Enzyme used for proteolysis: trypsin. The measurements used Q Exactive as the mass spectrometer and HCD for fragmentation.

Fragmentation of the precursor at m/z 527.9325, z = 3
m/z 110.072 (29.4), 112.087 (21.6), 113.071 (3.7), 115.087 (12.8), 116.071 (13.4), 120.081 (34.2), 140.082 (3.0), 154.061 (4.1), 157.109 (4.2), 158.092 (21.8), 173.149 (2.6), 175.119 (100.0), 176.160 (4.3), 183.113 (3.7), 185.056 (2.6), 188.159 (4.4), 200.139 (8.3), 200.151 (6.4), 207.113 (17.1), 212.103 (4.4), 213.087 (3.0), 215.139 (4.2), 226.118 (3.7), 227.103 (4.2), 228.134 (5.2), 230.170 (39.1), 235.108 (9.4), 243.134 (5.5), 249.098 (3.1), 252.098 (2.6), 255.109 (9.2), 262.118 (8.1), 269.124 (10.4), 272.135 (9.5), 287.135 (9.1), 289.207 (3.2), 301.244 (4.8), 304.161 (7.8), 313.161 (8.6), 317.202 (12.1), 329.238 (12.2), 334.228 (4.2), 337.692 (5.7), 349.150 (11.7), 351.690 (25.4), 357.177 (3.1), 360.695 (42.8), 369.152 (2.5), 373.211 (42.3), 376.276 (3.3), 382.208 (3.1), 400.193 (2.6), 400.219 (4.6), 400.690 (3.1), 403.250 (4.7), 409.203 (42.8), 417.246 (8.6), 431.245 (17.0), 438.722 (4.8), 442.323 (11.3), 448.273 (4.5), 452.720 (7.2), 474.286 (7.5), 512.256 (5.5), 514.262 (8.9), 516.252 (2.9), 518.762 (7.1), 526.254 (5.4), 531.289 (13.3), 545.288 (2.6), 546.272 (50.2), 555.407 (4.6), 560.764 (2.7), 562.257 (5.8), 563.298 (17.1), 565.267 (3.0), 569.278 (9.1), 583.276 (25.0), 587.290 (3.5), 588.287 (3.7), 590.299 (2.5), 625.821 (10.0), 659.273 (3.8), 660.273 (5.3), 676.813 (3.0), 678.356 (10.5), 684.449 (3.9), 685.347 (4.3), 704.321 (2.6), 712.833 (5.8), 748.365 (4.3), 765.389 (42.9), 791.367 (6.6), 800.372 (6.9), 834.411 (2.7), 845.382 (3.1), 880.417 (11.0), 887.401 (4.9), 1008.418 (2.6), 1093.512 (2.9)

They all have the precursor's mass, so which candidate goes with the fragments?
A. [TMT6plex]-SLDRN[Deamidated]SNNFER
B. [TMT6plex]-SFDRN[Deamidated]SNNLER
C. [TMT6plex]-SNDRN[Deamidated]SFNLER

[TMT6plex]-SNDRN[Deamidated]SFNLER, labeled C. Matches among the b and y ions: 5 for A, 7 for B and 16 for C.

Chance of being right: 0.99
What each peak is: 112.087 imm R-17, 120.081 imm F, 157.109 y1-18, 158.092 y1-17, 175.119 y1, 200.139 NL-28 internal, 207.113 SF-28 internal, 215.139 LE-28 internal, 228.134 NL internal, 230.170 cleaved tag, 235.108 SF internal, 243.134 LE internal, 262.118 FN internal, 272.135 DR internal, 287.135 y2-17, 289.207 a1, 304.161 y2, 317.202 b1, 349.150 SFN internal, 351.690 b4^2+, 357.177 NLE internal, 400.219 y3-17, 400.690 b5-17^2+, 403.250 a2, 409.203 b5^2+, 417.246 y3, 431.245 b2, 452.720 b6^2+, 514.262 y4-17, 518.762 y8^2+, 526.254 b7^2+, 531.289 y4, 546.272 b3, 583.276 b8^2+, 678.356 y5, 685.347 b4-17, 748.365 y6-17, 765.389 y6, 800.372 b5-17, 880.417 y7, 887.401 b6-17